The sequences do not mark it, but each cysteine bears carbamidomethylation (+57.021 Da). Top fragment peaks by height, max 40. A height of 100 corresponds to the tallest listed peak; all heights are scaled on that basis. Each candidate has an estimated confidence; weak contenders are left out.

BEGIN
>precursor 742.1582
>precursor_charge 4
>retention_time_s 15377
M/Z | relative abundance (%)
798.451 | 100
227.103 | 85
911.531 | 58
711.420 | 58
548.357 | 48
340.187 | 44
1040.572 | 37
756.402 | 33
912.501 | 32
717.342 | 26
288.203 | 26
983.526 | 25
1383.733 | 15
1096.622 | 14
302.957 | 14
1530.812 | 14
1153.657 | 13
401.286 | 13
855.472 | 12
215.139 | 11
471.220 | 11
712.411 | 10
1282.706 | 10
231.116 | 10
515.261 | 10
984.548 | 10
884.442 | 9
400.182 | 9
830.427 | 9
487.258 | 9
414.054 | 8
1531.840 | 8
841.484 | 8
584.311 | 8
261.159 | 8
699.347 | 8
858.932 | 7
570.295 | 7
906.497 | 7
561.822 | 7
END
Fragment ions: 288.20 is y2 | 401.29 is y3 | 548.36 is y4 | 711.42 is y5 | 798.45 is y6 | 911.53 is y7 | 1040.57 is y8 | 1153.66 is y9 | 1282.71 is y10 | 1383.73 is y11 | 1530.81 is y12 | 231.12 is b2 | 515.26 is b5 | 756.40 is b8 | 855.47 is b9 | 912.50 is b10 | 983.53 is b11 | 1096.62 is b12 | 227.10 is int(PE) | 261.16 is int(IF) | 340.19 is int(LPE) | 717.34 is int(PEIFTE)
Assignment: MVGQVLGAVGALPEIFTELEISYFLLR (confidence 99%)
PTMs: none
Observed mass: 2964.604 Da

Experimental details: Organism: Homo sapiens. Experimental condition: material: cell line; strain: JHOS4. Enzyme: trypsin. Fragmentation mode: HCD.